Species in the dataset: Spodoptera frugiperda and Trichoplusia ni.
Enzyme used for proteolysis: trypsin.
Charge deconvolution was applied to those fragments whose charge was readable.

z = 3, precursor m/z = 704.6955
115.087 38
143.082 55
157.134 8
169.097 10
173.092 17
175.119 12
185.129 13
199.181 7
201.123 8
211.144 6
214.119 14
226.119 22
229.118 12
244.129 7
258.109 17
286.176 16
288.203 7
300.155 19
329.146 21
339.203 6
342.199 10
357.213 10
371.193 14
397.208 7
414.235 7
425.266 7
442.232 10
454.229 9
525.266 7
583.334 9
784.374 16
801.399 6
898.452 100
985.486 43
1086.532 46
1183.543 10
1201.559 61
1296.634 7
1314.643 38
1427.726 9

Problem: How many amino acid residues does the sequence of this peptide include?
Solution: 20 residues in total.

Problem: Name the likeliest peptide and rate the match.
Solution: AAADLATALLDTSPW(+31.99)SAHLR (fairly confident)

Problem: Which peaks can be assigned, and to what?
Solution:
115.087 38 a2
143.082 55 b2
157.134 8 LA-CO internal
169.097 10 ?
173.092 17 AT internal
175.119 12 y1
185.129 13 LA internal
199.181 7 ?
201.123 8 DL-CO internal
211.144 6 ?
214.119 14 b3
226.119 22 ATA-H2O internal
229.118 12 DL internal
244.129 7 ATA internal
258.109 17 AAD internal
286.176 16 LAT internal
288.203 7 y2
300.155 19 ADL internal
329.146 21 b4
339.203 6 ?
342.199 10 LLD internal
357.213 10 LATA internal
371.193 14 AADL internal
397.208 7 ?
414.235 7 a5
425.266 7 y3
442.232 10 b5
454.229 9 ?
525.266 7 ?
583.334 9 y5
784.374 16 y6-NH3
801.399 6 y6
898.452 100 y7
985.486 43 y8
1086.532 46 y9
1183.543 10 y10-H2O
1201.559 61 y10
1296.634 7 y11-H2O
1314.643 38 y11
1427.726 9 y12

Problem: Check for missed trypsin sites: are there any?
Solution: Count: 0.

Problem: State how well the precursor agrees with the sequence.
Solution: Calculation gives m/z 704.6955, hence an error of 0.0 ppm.

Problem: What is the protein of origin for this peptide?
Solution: SFRICE_002777 (SFRICE_002777, A0A2H1WBF0, Spodoptera frugiperda), residues 168 to 187; the same sequence is also encoded elsewhere (other genes: 1).

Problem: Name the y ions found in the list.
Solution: y1, y2, y3, y5, y6, y7, y8, y9, y10, y11 and y12.